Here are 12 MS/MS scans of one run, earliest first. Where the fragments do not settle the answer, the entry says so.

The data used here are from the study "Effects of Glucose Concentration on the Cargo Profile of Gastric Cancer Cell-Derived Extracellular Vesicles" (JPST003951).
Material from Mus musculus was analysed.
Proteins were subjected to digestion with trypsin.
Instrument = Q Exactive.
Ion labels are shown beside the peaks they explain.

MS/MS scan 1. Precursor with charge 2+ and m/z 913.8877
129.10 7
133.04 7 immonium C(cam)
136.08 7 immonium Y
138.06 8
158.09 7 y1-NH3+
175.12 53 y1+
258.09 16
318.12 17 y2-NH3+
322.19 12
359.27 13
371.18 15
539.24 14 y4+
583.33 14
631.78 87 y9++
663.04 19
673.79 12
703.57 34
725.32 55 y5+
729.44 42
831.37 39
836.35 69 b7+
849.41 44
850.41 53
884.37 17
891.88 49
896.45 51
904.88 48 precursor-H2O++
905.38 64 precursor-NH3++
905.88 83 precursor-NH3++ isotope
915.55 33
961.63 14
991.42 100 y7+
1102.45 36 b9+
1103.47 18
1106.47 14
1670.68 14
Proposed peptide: TANYDRDHEWGFC[Carbamidomethyl]R, probability 90%
Modified residues: carbamidomethylation on C13
Calculated monoisotopic mass: 1825.7591 Da

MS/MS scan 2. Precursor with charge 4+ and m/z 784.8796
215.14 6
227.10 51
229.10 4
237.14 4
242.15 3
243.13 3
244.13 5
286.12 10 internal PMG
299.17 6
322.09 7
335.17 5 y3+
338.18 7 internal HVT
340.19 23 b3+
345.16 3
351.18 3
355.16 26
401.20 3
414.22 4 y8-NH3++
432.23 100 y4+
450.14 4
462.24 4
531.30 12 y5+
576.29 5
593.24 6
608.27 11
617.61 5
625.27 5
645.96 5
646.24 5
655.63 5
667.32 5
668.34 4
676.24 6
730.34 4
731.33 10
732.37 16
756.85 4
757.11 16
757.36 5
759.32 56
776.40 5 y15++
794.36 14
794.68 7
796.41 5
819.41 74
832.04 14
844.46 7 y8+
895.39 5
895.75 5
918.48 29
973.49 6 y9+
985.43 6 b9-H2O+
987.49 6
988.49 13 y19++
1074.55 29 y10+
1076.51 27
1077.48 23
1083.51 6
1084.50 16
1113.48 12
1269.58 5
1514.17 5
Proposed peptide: IPEINSSDM[Oxidation]SAHVTSPSGHVTEAEIVPMGK, probability 90%
Modified residues: oxidation on M9
Calculated monoisotopic mass: 3135.4853 Da

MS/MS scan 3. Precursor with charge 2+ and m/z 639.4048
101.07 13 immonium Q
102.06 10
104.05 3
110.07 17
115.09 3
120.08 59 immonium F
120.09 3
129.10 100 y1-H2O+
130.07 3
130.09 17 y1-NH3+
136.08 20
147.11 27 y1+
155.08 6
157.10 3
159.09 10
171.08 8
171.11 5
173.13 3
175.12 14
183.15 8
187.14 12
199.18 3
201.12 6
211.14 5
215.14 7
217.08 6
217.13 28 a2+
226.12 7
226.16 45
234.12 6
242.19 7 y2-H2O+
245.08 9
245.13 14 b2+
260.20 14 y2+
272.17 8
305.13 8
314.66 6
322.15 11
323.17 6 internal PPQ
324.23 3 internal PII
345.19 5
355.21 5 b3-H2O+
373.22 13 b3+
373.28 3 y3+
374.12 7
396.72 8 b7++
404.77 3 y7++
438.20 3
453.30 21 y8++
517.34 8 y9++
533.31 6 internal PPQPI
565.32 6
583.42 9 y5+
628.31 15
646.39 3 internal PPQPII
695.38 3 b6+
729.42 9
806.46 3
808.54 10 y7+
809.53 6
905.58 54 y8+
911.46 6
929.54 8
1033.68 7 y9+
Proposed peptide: FPKPPQPIILK, probability 99%
Modified residues: none
Calculated monoisotopic mass: 1276.7907 Da

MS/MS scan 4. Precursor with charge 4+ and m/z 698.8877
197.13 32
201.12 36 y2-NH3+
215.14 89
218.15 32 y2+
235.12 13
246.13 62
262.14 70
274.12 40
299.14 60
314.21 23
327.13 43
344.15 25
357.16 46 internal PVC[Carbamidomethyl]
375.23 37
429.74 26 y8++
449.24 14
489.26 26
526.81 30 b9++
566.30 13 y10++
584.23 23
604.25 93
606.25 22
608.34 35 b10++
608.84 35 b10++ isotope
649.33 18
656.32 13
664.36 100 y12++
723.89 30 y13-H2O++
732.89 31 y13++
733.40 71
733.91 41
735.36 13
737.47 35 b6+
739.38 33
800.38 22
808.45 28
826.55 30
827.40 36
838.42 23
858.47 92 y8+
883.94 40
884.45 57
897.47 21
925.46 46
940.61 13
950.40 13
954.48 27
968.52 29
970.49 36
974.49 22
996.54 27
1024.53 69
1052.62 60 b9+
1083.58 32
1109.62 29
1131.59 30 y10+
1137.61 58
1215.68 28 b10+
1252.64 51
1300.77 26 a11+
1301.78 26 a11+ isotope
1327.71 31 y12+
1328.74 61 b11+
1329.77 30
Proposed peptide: LKRPIELSDYIHPVC[Carbamidomethyl]LPDKQTAAK, probability 90%
Modified residues: carbamidomethylation on C15
Calculated monoisotopic mass: 2791.5055 Da

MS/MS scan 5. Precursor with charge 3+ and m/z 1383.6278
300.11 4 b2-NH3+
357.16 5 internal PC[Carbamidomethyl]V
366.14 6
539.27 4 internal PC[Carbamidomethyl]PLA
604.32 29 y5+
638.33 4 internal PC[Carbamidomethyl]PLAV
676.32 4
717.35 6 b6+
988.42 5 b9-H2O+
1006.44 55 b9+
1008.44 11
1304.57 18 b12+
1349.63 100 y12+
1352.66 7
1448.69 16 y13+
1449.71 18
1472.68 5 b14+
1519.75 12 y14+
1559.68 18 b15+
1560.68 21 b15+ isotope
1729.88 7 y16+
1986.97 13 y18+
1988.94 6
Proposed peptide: C[Carbamidomethyl]RPGFVSSDPSNPASPC[Carbamidomethyl]VSC[Carbamidomethyl]PC[Carbamidomethyl]PLAVPSNNFADGC[Carbamidomethyl]VLR, probability 90%
Modified residues: carbamidomethylation on C1, carbamidomethylation on C17, carbamidomethylation on C20, carbamidomethylation on C22 and carbamidomethylation on C35
Calculated monoisotopic mass: 4147.8431 Da

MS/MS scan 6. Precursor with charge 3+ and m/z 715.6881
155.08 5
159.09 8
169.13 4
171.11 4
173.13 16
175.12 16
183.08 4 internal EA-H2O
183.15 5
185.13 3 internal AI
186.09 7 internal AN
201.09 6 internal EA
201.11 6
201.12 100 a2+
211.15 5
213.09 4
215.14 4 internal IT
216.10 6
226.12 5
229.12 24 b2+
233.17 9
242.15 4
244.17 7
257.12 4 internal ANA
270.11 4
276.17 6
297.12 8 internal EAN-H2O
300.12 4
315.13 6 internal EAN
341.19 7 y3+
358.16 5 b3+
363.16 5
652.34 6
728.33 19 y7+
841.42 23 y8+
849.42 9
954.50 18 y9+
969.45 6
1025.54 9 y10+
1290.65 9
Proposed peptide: DIEANAEITYAIISGNEHGK, probability 90%
Modified residues: none
Calculated monoisotopic mass: 2144.0386 Da

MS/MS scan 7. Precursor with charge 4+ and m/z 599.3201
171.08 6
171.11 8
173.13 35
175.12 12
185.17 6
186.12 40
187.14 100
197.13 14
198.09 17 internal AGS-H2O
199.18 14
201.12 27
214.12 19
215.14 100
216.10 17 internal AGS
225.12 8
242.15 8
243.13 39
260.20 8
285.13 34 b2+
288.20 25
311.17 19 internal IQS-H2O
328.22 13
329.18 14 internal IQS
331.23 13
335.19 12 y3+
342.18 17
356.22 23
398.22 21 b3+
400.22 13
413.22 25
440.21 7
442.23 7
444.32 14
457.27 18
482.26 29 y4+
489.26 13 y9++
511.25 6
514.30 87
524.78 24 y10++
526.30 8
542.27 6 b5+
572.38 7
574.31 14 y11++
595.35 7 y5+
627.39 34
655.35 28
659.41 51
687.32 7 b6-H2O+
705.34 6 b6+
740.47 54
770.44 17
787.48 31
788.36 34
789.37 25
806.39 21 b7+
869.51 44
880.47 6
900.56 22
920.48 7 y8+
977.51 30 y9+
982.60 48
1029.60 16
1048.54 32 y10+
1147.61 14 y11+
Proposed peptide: FHLGSYTIQSIVAGSTHLFSTK, probability 99%
Modified residues: none
Calculated monoisotopic mass: 2393.2379 Da

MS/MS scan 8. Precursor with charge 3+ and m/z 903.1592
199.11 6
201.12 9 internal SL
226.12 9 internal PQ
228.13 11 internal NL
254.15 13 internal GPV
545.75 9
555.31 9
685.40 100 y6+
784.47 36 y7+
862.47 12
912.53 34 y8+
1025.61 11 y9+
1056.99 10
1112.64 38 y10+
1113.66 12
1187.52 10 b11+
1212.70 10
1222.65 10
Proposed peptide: ESSLDQNLGWGPVLVSLQVPQLTAR, probability 90%
Modified residues: none
Calculated monoisotopic mass: 2706.4341 Da

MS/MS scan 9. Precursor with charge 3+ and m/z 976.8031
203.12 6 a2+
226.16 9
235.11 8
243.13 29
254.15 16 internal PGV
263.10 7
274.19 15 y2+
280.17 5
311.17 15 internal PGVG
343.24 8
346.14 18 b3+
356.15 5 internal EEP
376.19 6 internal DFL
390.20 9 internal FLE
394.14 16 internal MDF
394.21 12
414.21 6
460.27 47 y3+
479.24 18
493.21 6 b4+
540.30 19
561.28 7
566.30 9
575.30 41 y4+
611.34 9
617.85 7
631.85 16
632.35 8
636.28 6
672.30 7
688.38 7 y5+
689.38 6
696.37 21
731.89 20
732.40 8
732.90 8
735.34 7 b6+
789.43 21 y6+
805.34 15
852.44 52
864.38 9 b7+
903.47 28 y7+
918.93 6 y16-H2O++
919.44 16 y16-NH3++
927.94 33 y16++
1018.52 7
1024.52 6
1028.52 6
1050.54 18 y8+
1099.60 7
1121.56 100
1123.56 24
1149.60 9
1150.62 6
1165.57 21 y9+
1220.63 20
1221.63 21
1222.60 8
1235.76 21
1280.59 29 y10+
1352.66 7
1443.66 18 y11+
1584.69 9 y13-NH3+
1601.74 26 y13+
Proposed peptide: VMDFLEEPIPGVGTYDDFNTIDWVR, probability 99%
Modified residues: none
Calculated monoisotopic mass: 2927.3688 Da

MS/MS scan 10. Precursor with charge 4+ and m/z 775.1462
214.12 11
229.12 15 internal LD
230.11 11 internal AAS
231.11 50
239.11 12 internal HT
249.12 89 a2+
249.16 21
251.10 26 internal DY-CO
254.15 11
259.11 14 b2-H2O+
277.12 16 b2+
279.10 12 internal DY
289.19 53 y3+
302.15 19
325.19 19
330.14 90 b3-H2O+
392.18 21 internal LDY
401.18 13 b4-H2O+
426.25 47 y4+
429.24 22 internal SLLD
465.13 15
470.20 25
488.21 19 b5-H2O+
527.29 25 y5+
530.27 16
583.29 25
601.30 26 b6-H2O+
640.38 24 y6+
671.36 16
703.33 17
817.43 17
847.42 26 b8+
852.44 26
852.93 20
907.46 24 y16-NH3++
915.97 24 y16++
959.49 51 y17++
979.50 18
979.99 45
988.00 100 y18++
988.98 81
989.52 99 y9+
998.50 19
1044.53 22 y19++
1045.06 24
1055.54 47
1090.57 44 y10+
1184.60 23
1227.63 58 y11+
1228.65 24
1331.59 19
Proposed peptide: EFAASLLDYIGSQAQYLHTFMAITHAAK, probability 90%
Modified residues: none
Calculated monoisotopic mass: 3096.5379 Da

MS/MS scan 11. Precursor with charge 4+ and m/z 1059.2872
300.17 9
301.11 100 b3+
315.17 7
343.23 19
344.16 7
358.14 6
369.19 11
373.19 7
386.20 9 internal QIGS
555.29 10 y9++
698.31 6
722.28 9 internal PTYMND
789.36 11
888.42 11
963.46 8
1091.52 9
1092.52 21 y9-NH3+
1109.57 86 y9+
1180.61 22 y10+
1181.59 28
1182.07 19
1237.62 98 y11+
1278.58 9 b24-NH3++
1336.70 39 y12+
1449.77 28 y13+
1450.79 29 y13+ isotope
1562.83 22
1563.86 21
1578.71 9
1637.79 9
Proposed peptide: GDQIGSYFGSVLC[Carbamidomethyl]SVDVDKDTITDVLLVGAPTYMNDLKK, probability 60%

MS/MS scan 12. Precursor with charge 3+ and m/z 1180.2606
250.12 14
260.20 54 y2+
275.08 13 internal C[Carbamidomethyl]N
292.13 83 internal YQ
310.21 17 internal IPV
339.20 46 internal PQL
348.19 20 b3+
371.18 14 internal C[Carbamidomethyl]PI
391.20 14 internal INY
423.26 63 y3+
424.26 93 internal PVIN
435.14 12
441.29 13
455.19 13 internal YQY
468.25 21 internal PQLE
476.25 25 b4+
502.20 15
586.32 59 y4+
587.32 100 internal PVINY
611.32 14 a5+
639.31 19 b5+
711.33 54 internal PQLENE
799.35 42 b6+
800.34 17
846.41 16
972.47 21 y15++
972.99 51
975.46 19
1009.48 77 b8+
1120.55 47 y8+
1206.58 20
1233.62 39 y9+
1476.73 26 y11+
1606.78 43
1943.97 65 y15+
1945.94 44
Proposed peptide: ALYQYC[Carbamidomethyl]PIPVINYPQLENELFC[Carbamidomethyl]NIYYLK, probability 90%
Modified residues: carbamidomethylation on C6 and carbamidomethylation on C22
Calculated monoisotopic mass: 3537.7353 Da